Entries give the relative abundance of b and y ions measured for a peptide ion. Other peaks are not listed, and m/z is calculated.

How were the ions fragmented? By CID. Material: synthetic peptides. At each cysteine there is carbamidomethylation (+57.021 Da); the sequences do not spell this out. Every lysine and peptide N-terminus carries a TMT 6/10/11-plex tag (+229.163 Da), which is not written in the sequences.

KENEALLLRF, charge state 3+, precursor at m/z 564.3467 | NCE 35
358.739 4 b2 2+
415.760 3 b3 2+
480.282 9 b4 2+
515.800 100 b5 2+
548.355 2 y4
572.342 12 b6 2+
628.884 9 b7 2+
661.440 2 y5
685.426 7 b8 2+
732.477 5 y6
861.519 1 y7
975.562 2 y8

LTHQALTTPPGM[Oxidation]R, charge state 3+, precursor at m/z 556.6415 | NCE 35
175.119 1 y1
287.144 12 y5 2+
337.668 1 y6 2+
343.254 4 b1
355.213 49 b4 2+
379.176 1 y3
390.732 90 b5 2+
444.302 4 b2
447.274 63 b6 2+
476.229 13 y4
480.253 5 y9 2+
497.798 34 b7 2+
548.322 13 b8 2+
573.281 100 y5
581.361 26 b3
663.335 1 y12 2+
674.329 38 y6
709.419 4 b4
747.403 2 b12 2+
775.377 48 y7
780.457 2 b5
888.461 20 y8
893.541 2 b6
959.498 9 y9
1095.636 2 b8

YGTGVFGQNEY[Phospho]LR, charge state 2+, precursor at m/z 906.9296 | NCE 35
288.203 3 y2
393.234 39 b1
450.255 23 b2
451.692 10 y6 2+
531.233 33 y3
551.303 27 b3
553.737 1 y8 2+
603.271 3 y9 2+
608.324 50 b4
660.275 13 y4
682.306 2 y11 2+
707.393 95 b5
710.816 2 y12 2+
774.318 35 y5
854.461 95 b6
911.482 9 b7
959.398 81 y7
1039.541 49 b8
1106.467 100 y8
1153.584 30 b9
1205.535 18 y9
1262.557 41 y10
1282.627 44 b10
1363.604 19 y11
1420.626 50 y12
1525.656 10 b11
1638.740 30 b12

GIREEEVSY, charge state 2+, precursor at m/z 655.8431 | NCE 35
269.113 18 y2
287.192 4 b1
343.213 8 b4 2+
400.276 7 b2
407.735 34 b5 2+
472.256 100 b6 2+
512.751 2 y8 2+
521.790 47 b7 2+
556.377 37 b3
565.306 85 b8 2+
685.419 2 b4
814.462 4 b5
911.411 4 y7
943.505 24 b6
1024.495 4 y8
1042.573 28 b7
1129.605 8 b8